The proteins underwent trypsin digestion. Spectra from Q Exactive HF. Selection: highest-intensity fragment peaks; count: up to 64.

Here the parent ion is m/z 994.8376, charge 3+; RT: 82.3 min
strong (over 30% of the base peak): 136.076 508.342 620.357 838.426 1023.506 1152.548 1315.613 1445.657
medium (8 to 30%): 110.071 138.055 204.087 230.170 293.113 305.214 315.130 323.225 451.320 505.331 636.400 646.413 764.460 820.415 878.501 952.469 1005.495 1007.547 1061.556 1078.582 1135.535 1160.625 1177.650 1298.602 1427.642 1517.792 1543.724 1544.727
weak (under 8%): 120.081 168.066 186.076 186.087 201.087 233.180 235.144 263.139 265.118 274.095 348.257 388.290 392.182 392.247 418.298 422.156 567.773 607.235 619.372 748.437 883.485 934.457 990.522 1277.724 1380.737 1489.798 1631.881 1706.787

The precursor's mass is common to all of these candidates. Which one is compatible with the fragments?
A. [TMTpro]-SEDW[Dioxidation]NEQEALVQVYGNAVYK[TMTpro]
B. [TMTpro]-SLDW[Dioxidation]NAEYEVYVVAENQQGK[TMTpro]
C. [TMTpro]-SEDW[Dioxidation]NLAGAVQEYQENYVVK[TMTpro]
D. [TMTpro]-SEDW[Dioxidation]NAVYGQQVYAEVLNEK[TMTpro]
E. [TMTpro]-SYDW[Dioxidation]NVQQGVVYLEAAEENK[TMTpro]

Answer: B
b and y ion matches: 2 for A, 18 for B, 3 for C, 2 for D and 2 for E.

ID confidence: 0.90
Assignments: 136.076 (imm. Y), 186.087 (int. NA), 201.087 (int. AE), 235.144 (int. VY-CO), 263.139 (int. VY), 265.118 (int. EY-CO), 293.113 (int. EY), 305.214 (whole tag), 315.130 (int. NAE), 392.182 (int. YEV), 392.247 (b1), 422.156 (int. EYE), 451.320 (y1), 505.331 (b2), 508.342 (y2), 619.372 (y3-NH3), 620.357 (b3), 636.400 (y3), 764.460 (y4), 820.415 (b4-H2O), 838.426 (b4), 878.501 (y5), 934.457 (b5-H2O), 952.469 (b5), 990.522 (y6-NH3), 1005.495 (b6-H2O), 1007.547 (y6), 1023.506 (b6), 1061.556 (y7-NH3), 1078.582 (y7), 1152.548 (b7), 1160.625 (y8-NH3), 1177.650 (y8), 1315.613 (b8), 1543.724 (b10), 1706.787 (b11)